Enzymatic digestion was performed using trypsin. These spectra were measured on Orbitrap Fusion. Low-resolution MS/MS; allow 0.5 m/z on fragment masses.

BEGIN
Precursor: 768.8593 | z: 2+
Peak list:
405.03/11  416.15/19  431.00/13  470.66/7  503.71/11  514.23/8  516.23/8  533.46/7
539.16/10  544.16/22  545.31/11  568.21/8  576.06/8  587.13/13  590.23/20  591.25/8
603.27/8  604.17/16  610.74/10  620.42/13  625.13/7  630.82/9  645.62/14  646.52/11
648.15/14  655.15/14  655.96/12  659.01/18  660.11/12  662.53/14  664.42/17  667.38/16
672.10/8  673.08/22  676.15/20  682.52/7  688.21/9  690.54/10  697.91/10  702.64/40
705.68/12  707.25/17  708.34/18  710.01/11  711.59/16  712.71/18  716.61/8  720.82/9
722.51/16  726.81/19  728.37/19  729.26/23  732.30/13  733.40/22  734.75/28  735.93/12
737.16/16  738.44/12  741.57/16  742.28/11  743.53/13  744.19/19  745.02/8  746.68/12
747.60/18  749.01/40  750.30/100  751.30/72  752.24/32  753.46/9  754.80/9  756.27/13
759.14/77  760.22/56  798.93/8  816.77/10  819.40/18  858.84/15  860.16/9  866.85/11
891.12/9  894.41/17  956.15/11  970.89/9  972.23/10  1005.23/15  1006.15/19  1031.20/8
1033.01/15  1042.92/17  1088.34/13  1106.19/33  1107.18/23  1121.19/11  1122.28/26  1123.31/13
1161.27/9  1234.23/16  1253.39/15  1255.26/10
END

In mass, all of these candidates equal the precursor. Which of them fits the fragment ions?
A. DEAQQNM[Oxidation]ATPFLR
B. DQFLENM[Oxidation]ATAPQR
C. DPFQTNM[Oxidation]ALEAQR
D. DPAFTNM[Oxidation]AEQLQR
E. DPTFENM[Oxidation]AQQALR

Choice D (DPAFTNM[Oxidation]AEQLQR).

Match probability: 99%
What each peak is: y3 (416.15), y4 (544.16), y5 (673.08), y6 (744.19), y7 (891.12), y8 (1005.23), y9 (1106.19), y10 (1253.39), b4 (431.00), b10 (1121.19), b11 (1234.23), y6 M+1 (745.02), y9 M+1 (1107.18)